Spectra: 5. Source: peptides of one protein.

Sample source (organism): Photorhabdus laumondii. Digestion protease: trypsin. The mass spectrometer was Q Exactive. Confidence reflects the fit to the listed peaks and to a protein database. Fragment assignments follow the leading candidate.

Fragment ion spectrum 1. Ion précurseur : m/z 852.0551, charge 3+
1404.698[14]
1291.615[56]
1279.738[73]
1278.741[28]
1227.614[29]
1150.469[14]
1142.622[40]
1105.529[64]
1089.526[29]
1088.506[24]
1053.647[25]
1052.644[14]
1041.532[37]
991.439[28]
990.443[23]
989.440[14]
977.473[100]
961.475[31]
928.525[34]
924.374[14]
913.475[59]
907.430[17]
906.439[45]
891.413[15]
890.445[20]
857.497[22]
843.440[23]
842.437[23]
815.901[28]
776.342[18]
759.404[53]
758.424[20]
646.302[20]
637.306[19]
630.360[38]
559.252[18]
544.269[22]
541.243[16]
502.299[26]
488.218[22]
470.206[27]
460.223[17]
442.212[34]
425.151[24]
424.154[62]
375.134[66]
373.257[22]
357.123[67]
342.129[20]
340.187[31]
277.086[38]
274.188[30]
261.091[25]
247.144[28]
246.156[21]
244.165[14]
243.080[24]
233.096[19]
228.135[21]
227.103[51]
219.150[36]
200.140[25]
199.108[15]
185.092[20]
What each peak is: 274.188 y2 +VR; 373.257 y3 +V; 502.299 y4 +E; 630.360 y5 +Q; 759.404 y6 +E; 906.439 y7 +M[+15.9949]; 977.473 y8 +A; 1105.529 y9 +Q; 1291.615 y10 +W; 1404.698 y11 +L; 815.901 y13(2+) +PE; 261.091 b2 +EM; 375.134 b3 +N; 488.218 b4 +I; 559.252 b5 +A; 924.374 b8 +SYD; 1150.469 b10 +PE; 842.437 y7-CH4SO; 913.475 y8-CH4SO; 1041.532 y9-CH4SO; 1088.506 y9-NH3; 544.269 y9-H2O(2+); 1227.614 y10-CH4SO; 637.306 y10-H2O(2+); 243.080 b2-H2O; 357.123 b3-H2O; 470.206 b4-H2O; 541.243 b5-H2O; 233.096 a2; 460.223 a4; 199.108 internal PE-CO; 200.140 internal NI-CO; 227.103 internal PE; 228.135 internal NI; 277.086 internal M[+15.9949]E; 340.187 internal PEL; 342.129 internal DPE; 843.440 y7-CH4SO M+1; 907.430 y7 M+1; 1089.526 y9-NH3 M+1
Likeliest peptide: EMNIASYDPELWQAM[+15.9949]EQEVVR, 99%

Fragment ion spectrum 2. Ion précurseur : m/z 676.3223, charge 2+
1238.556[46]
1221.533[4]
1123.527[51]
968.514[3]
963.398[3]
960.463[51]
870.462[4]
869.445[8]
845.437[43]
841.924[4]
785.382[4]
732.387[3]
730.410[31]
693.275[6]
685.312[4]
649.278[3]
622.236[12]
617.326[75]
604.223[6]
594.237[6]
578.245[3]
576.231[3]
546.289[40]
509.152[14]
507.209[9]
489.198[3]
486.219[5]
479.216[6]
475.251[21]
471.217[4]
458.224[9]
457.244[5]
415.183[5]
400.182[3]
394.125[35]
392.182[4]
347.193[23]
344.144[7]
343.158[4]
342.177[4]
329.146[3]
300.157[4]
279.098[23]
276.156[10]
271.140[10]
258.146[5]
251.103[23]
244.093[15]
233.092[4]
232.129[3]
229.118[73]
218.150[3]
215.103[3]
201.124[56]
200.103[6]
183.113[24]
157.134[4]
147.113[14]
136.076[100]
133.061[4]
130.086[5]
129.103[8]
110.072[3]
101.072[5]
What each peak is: 147.113 y1 +K; 276.156 y2 +E; 347.193 y3 +A; 475.251 y4 +Q; 546.289 y5 +A; 617.326 y6 +A; 730.410 y7 +I; 845.437 y8 +D; 960.463 y9 +D; 1123.527 y10 +Y; 1238.556 y11 +D; 229.118 b2 +ID; 392.182 b3 +Y; 507.209 b4 +D; 622.236 b5 +D; 129.103 y1-H2O; 130.086 y1-NH3; 258.146 y2-H2O; 457.244 y4-H2O; 458.224 y4-NH3; 1221.533 y11-NH3; 489.198 b4-H2O; 604.223 b5-H2O; 201.124 a2; 479.216 a4; 594.237 a5; 200.103 internal AQ; 251.103 internal DY-CO; 271.140 internal AAQ; 279.098 internal DY; 300.157 internal DIA; 329.146 internal QAE; 342.177 internal AAQA; 344.144 internal DDI; 394.125 internal DYD; 400.182 internal AQAE; 415.183 internal DDIA; 509.152 internal DYDD; 101.072 imm. Q; 136.076 imm. Y
Likeliest peptide: IDYDDIAAQAEK, 99%

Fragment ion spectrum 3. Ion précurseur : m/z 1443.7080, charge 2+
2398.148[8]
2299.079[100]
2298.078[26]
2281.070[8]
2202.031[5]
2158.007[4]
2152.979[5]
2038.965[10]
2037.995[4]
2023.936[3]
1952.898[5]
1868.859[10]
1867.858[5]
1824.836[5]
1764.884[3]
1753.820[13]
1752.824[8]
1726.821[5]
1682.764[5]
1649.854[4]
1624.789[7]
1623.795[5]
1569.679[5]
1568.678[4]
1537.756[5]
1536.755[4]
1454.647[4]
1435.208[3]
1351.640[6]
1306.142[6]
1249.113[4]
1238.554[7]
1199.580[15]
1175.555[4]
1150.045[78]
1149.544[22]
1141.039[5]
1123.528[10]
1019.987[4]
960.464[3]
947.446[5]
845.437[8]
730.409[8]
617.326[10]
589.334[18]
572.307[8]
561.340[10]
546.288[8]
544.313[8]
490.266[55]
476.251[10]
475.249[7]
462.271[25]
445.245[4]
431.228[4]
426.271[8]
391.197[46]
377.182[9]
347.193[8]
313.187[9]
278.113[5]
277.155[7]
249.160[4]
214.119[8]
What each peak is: 347.193 y3 +AEK; 475.249 y4 +Q; 546.288 y5 +A; 617.326 y6 +A; 730.409 y7 +I; 845.437 y8 +D; 960.464 y9 +D; 1123.528 y10 +Y; 1238.554 y11 +D; 1351.640 y12 +I; 1536.755 y14 +GK; 1623.795 y15 +S; 1752.824 y16 +E; 1867.858 y17 +D; 2298.078 y21; 1149.544 y21(2+); 277.155 b2 +LY; 391.197 b3 +N; 490.266 b4 +V; 589.334 b5 +V; 1306.142 b24(2+); 2281.070 y21-NH3; 1141.039 y21-NH3(2+); 572.307 b5-NH3; 249.160 a2; 462.271 a4; 561.340 a5; 214.119 internal NV; 278.113 internal YN; 313.187 internal NVV; 377.182 internal YNV; 431.228 internal PYGI; 476.251 internal YNVV; 1537.756 y14 M+1; 1624.789 y15 M+1; 1753.820 y16 M+1; 1868.859 y17 M+1
Likeliest peptide: LYNVVPYGIDESGKIDYDDIAAQAEK, 99%

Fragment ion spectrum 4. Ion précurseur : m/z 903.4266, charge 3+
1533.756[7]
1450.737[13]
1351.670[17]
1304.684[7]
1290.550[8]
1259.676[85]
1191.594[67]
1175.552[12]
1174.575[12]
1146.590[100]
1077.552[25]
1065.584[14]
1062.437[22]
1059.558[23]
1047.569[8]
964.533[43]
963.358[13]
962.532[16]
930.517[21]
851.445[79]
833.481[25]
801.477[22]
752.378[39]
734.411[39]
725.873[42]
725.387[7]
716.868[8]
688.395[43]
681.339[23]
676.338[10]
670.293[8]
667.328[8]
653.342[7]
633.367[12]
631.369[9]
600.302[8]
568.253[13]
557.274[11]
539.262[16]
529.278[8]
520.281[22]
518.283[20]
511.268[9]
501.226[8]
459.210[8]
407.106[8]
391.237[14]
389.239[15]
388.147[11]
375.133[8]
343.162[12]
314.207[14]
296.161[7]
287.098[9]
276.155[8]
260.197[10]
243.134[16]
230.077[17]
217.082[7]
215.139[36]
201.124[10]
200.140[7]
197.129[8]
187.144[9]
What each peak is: 260.197 y2 +IK; 391.237 y3 +M; 520.281 y4 +E; 633.367 y5 +I; 734.411 y6 +T; 833.481 y7 +V; 962.532 y8 +E; 1077.552 y9 +D; 1191.594 y10 +N; 1304.684 y11 +I; 1533.756 y13 +DN; 243.134 b2 +EL; 557.274 b5 +AGW; 963.358 b8 +MC[+57.0215]D; 1062.437 b9 +V; 1290.550 b11 +LD; 1174.575 y10-NH3; 296.161 b3-H2O; 215.139 a2; 529.278 a5; 314.207 internal VTI; 343.162 internal LDN; 375.133 internal C[+57.0215]DV; 407.106 internal MC[+57.0215]D
Likeliest peptide: ELAGWMC[+57.0215]DVLDNINDEVTIEMIK, 99%

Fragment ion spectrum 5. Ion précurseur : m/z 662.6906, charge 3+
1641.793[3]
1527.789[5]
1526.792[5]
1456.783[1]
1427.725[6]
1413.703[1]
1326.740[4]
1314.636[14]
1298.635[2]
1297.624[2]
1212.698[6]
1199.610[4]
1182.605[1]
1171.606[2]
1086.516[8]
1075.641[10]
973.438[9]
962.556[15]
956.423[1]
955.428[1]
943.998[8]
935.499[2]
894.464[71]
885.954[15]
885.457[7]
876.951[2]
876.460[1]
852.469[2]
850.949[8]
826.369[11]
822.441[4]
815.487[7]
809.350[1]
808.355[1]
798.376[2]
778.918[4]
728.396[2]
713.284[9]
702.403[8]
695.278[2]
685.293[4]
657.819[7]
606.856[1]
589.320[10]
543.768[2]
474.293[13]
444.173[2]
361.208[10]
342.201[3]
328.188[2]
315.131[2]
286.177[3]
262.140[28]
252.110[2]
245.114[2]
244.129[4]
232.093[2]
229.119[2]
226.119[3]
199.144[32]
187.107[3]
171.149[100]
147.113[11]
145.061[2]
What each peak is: 147.113 y1 +K; 262.140 y2 +D; 361.208 y3 +V; 474.293 y4 +L; 589.320 y5 +D; 702.403 y6 +L; 815.487 y7 +L; 962.556 y8 +F; 1075.641 y9 +L; 1212.698 y10 +H; 606.856 y10(2+); 1326.740 y11 +N; 728.396 y12(2+) +E; 778.918 y13(2+) +T; 822.441 y14(2+) +S; 850.949 y15(2+) +G; 894.464 y16(2+) +S; 943.998 y17(2+) +V; 199.144 b2 +VV; 286.177 b3 +S; 244.129 y2-H2O; 245.114 y2-NH3; 885.457 y16-H2O(2+); 885.954 y16-NH3(2+); 171.149 a2; 145.061 internal SG; 187.107 internal VS; 229.119 internal LD; 232.093 internal SGS; 252.110 internal NH; 328.188 internal DLV; 342.201 internal LLD
Likeliest peptide: VVSGSTENHLFLLDLVDK, 99%

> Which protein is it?
Serine hydroxymethyltransferase (glyA, Q7N216).

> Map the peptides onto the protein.
EMNIASYDPELWQAMEQEVVR (5-25), LYNVVPYGIDESGKIDYDDIAAQAEK (139-164), IDYDDIAAQAEK (153-164), VVSGSTENHLFLLDLVDK (309-326), ELAGWMCDVLDNINDEVTIEMIK (381-403).

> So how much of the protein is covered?
The peptides include 88 of the 417 residues of the protein (21%).